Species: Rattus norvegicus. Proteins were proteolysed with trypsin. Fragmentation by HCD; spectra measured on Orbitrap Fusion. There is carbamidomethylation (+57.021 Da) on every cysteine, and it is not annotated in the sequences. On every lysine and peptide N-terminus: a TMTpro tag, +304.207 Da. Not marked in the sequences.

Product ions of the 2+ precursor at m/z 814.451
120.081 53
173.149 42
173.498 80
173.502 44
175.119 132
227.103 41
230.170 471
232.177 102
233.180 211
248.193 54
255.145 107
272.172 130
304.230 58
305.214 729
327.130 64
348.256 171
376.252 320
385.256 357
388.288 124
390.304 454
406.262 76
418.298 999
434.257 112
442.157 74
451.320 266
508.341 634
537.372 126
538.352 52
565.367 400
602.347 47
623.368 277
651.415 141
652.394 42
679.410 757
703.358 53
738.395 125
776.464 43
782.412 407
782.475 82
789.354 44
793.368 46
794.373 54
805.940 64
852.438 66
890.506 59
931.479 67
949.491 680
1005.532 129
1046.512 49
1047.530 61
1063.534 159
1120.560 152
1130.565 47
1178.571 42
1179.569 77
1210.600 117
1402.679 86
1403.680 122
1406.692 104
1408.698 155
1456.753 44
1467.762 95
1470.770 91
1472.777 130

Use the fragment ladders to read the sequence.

The precursor sits at m/z 814.451 with charge 2+, so the neutral mass is 1626.887 Da.

Starting from water plus a proton (19.018), the y series reads from the C-terminus:
y1 451.320: +432.302 = K(+304.21)
y2 508.341: +57.021 = G
y3 623.368: +115.027 = D
y4 738.395: +115.027 = D
y5 852.438: +114.043 = N
y6 949.491: +97.053 = P
y7 1063.534: +114.043 = N
y8 1210.600: +147.066 = F
From the final y ion to the whole peptide (MH+): 417.29 = L/I with the terminal +304.21

Beginning at a proton (1.007), read the b ions from the N-terminus:
b1 418.298: +417.291 = L/I with the terminal +304.21
b2 565.367: +147.069 = F
b3 679.410: +114.043 = N
b4 776.464: +97.054 = P
b5 890.506: +114.042 = N
b6 1005.532: +115.026 = D
b7 1120.560: +115.028 = D
Mass difference, last b ion to MH+ minus H2O: 489.32 = a gap, perhaps G + K(+304.21)

The matching peptide is LFNPNDDGK; 1626.886 Da is its calculated mass. Caveat: nothing in these steps tells L from I.

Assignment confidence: 0.99
Ions assigned: imm F at 120.081 | intact tag at 305.214 | internal-PND at 327.130 | a1+ at 390.304 | b1+ at 418.298 | internal-PNDD at 442.157 | y1+ at 451.320 | y2+ at 508.341 | a2+ at 537.372 | b2+ at 565.367 | y3+ at 623.368 | a3+ at 651.415 | b3+ at 679.410 | y4+ at 738.395 | b4+ at 776.464 | prec-NH3++ at 805.940 | y5+ at 852.438 | b5+ at 890.506 | y6-H2O+ at 931.479 | y6+ at 949.491 | b6+ at 1005.532 | y7-NH3+ at 1046.512 | y7+ at 1063.534 | b7+ at 1120.560 | y8+ at 1210.600